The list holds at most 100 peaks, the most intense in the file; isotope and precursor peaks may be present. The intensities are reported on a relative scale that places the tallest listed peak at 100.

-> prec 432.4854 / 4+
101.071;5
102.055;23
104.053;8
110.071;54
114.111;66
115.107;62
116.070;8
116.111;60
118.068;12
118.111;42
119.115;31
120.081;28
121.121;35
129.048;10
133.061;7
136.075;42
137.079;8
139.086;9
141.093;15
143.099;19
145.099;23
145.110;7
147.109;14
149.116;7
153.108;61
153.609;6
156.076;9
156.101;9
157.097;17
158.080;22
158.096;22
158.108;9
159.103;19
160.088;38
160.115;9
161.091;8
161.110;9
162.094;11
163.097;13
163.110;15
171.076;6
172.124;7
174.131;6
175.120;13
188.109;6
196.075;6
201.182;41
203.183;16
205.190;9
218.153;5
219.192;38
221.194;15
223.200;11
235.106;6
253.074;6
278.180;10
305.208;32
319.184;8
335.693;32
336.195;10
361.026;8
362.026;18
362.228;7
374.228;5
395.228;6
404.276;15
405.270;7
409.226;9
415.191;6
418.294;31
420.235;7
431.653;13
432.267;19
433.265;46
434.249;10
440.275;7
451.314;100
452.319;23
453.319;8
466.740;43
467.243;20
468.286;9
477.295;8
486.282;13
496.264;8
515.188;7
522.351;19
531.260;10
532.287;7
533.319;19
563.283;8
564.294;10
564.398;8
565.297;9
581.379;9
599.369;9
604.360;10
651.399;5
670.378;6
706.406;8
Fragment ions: 102.055 (immonium E), 110.071 (immonium H), 114.111 (reporter ion), 115.107 (reporter ion), 116.111 (reporter ion), 118.111 (reporter ion), 119.115 (reporter ion), 121.121 (reporter ion), 278.180 (b2^2), 305.208 (tag ion), 335.693 (b3^2), 336.195 (b3^2 13C), 409.226 (b4^2), 418.294 (b1), 451.314 (y1), 452.319 (y1 13C), 453.319 (y1 13C2), 466.740 (b5^2), 467.243 (b5^2 13C), 515.188 (int(HDFD)), 531.260 (b6^2), 670.378 (b3)
Interpretation: [iTRAQ8plex]-LHDFDENTK[iTRAQ8plex] (99%)
Modified residues: an iTRAQ 8-plex tag on the N-terminus and an iTRAQ 8-plex tag on K9
Formula: C62[13C]14H119N19[15N]2O24
Theoretical neutral mass: 1725.9147 Da
Precursor error: -1.3 ppm
Matched intensity: 41%
Backbone bonds with an ion: 7 of 8
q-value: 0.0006
From protein: Nucleosome assembly protein 1-like 4 (C7M84_011268, A0A423T1L6)
Species: Penaeus vannamei
Observed mass: 1725.912 Da
Order not fixed by the main ion series: N7-T8

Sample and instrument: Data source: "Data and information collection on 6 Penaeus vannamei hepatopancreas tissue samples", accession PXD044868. Biological source: Penaeus vannamei. Sample details: material: hepatopancreas; treatment: white spot syndrome virus infection; time: 12 h post infection. Cleaved with trypsin. Recorded on Q Exactive HF.